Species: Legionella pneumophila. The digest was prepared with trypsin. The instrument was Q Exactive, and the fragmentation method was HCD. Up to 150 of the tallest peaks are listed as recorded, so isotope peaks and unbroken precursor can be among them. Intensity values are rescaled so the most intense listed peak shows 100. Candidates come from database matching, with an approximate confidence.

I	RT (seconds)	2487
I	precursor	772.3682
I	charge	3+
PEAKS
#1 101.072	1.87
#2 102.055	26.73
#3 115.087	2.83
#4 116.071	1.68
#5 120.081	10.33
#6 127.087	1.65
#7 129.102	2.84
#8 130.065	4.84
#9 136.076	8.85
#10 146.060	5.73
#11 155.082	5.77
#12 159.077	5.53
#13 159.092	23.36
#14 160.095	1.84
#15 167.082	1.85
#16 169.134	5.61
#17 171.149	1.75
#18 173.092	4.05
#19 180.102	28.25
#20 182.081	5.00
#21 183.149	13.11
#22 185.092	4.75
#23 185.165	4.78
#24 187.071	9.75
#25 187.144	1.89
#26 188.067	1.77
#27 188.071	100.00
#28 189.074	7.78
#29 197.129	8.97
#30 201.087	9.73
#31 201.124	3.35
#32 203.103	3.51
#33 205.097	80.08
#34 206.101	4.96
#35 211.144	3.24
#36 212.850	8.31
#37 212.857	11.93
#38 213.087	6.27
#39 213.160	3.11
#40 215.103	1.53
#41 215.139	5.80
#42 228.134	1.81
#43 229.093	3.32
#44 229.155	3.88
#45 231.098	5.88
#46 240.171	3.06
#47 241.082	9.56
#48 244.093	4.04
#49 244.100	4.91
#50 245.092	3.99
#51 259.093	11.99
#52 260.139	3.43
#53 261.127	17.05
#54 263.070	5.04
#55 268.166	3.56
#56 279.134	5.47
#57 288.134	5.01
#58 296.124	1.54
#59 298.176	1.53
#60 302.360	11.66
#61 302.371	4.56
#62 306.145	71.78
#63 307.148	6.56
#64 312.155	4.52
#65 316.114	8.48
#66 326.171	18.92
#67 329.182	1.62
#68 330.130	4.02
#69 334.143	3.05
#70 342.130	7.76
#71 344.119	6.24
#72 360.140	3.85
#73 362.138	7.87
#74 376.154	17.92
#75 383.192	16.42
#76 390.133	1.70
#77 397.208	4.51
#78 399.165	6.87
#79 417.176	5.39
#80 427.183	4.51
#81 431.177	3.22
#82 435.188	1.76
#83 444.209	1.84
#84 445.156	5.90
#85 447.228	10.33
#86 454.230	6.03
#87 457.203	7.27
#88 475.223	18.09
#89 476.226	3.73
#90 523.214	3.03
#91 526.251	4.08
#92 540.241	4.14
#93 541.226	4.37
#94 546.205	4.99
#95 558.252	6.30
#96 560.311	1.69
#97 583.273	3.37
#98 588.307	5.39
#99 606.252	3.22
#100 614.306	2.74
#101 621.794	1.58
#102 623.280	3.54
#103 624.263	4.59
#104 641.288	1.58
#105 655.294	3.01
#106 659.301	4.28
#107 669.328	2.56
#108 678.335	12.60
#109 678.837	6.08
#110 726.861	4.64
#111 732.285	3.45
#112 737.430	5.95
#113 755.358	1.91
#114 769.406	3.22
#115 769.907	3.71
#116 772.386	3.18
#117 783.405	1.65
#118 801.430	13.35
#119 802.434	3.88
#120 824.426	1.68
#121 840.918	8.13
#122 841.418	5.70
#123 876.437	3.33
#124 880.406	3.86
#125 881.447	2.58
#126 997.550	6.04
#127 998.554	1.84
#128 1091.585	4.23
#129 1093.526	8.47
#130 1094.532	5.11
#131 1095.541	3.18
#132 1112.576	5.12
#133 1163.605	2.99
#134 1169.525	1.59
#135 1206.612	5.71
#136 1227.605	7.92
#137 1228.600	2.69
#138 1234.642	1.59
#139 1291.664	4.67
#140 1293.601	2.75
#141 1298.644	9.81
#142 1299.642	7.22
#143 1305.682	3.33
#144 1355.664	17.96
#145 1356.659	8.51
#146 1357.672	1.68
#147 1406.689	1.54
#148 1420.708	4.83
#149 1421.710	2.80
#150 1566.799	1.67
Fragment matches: 205.097 (y1), 306.145 (y2), 435.188 (y3), 261.127 (b2), 376.154 (b3), 475.223 (b4), 588.307 (b5), 801.430 (b7), 997.550 (b9), 1112.576 (b10), 1227.605 (b11), 614.306 (b11 2+), 1298.644 (b12), 1355.664 (b13), 678.335 (b13 2+), 726.861 (b14 2+), 783.405 (b15 2+), 840.918 (b16 2+), 876.437 (b17 2+), 288.134 (y2-H2O), 417.176 (y3-H2O), 732.285 (y6-H2O), 197.129 (b2-CH4SO), 312.155 (b3-CH4SO), 737.430 (b7-CH4SO), 881.447 (b8-NH3), 1163.605 (b11-CH4SO), 1234.642 (b12-CH4SO), 1291.664 (b13-CH4SO), 669.328 (b13-H2O 2+), 447.228 (a4), 560.311 (a5), 244.093 (int DAG), 268.166 (int GPI), 316.114 (int DAE), 326.171 (int PID), 330.130 (int VDD), 342.130 (int EET-H2O), 360.140 (int EET), 362.138 (int M(ox)DV), 383.192 (int GPID), 397.208 (int PIDA), 427.183 (int PVDD), 431.177 (int AEET), 445.156 (int DAEE), 526.251 (int PIDAE), 655.294 (int PIDAEE), 102.055 (imm. E), 159.092 (imm. W), 160.095 (imm. W isotope), 206.101 (y1 isotope), 307.148 (y2 isotope), 476.226 (b4 isotope), 678.837 (b13 2+ isotope), 802.434 (b7 isotope), 841.418 (b16 2+ isotope), 998.554 (b9 isotope), 1228.600 (b11 isotope), 1299.642 (b12 isotope), 1356.659 (b13 isotope), 1357.672 (b13 2nd isotope)
Proposed sequence: IM(ox)DVLGRPVDDAGPIDAEETW
Assignment confidence: 99%
Formula: C100H155N25O36S | Calculated monoisotopic mass: 2314.0787 Da | Matched intensity: 52% | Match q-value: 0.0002 | From protein: ATP synthase subunit beta (atpD, Q5ZRA1) | Location: 86-106 | Peptide ends: one end was not made by the enzyme | Residues whose order the peaks leave open: I1-M2, G6-R7, P8-V9